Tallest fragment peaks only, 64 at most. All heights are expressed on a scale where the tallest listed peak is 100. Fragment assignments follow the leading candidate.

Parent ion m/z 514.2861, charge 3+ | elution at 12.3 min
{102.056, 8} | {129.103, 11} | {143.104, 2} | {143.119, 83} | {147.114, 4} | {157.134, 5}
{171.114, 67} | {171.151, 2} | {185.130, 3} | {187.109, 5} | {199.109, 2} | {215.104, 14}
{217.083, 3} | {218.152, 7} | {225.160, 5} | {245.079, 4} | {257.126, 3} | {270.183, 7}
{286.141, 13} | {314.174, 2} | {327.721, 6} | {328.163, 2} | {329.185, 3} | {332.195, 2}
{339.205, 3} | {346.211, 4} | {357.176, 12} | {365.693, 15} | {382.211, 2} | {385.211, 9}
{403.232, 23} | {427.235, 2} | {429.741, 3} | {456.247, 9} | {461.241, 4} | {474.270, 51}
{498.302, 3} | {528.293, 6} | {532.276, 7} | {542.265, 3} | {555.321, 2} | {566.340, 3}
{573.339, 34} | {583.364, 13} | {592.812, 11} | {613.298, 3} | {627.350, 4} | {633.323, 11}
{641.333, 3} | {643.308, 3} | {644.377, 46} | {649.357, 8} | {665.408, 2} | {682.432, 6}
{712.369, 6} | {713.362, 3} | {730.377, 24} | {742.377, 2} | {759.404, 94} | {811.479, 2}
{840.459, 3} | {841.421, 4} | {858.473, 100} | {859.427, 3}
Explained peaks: 102.056 is imm. E | 129.103 is y_1-H2O | 147.114 is y_1 | 157.134 is a_2 | 185.130 is b_2 | 218.152 is y_2 | 332.195 is y_3 | 357.176 is y_7-NH3++ | 365.693 is y_7++ | 461.241 is y_4 | 532.276 is y_5 | 566.340 is b_6-NH3 | 583.364 is b_6 | 633.323 is y_6 | 665.408 is b_7-NH3 | 682.432 is b_7 | 712.369 is y_7-H2O | 713.362 is y_7-NH3 | 730.377 is y_7 | 811.479 is b_8 | 841.421 is y_8-H2O | 859.427 is y_8
Interpretation: ALKVNGVEPTAENAK (confidence 0.99)
Mods: none
Elemental formula: C66H113N19O23
Matched intensity: 19%
Probable second peptide in the scan: AVVDAVAGQAK (2+, m/z 514.79): 171.114 is b_2 | 270.183 is b_3 | 346.211 is y_3 | 385.211 is b_4 | 403.232 is y_4 | 456.247 is b_5 | 474.270 is y_5 | 555.321 is b_6 | 573.339 is y_6 | 644.377 is y_7 | 759.404 is y_8 | 858.473 is y_9

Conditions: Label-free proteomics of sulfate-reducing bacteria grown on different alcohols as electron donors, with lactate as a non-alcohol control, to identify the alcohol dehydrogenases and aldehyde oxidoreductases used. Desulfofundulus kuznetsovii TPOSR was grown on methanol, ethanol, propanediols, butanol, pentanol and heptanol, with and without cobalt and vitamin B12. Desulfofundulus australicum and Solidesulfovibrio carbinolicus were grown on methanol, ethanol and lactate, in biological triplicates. Sample conditions: material: cells; genotype: wild type; treatment: electron donor: ethanol; dose: 20 mM; medium: sulfate basal medium with cobalt and vitamin B12; time: mid-exponential phase. Proteolytic enzyme: trypsin. Acquisition details: instrument Orbitrap Exploris 480, fragmentation HCD.